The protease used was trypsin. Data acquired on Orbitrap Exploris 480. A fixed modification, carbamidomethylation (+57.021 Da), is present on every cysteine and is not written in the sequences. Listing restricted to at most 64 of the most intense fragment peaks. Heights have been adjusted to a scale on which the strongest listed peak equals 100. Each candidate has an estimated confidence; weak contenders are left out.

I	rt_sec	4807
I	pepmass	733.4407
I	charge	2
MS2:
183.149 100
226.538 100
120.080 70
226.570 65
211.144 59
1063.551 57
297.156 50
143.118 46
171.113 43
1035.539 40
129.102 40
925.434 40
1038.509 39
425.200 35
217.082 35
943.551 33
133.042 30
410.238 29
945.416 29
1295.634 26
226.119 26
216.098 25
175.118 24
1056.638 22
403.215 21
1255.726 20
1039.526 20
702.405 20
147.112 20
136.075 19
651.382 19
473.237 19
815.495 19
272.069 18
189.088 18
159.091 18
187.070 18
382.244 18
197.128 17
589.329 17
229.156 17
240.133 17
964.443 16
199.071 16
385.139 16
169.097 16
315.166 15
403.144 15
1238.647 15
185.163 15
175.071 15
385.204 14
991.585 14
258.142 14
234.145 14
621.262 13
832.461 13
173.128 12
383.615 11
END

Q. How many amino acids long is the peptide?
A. The peptide has 13 residues.

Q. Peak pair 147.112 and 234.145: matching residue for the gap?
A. Peak-to-peak difference 87.033; matches serine (S), residue mass 87.032.

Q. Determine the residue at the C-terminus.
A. Lysine (K)

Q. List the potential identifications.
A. LPAQLQLLNIQSK (prob. 99%)

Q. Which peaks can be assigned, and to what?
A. 183.15 = a_2; 211.14 = b_2; 297.16 = int PAQ; 129.10 = y_1-18; 943.55 = y_8; 410.24 = b_4; 1056.64 = y_9; 1255.73 = y_11; 702.41 = y_6; 147.11 = y_1; 651.38 = b_6; 815.50 = y_7; 382.24 = a_4; 589.33 = y_5; 991.59 = b_9; 234.15 = y_2

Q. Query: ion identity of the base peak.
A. The ion a_2 gives the peak at m/z 183.149; it corresponds to the first 2 residues (LP), charge 1+, minus CO.

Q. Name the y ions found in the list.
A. y1, y2, y5, y6, y7, y8, y9 and y11.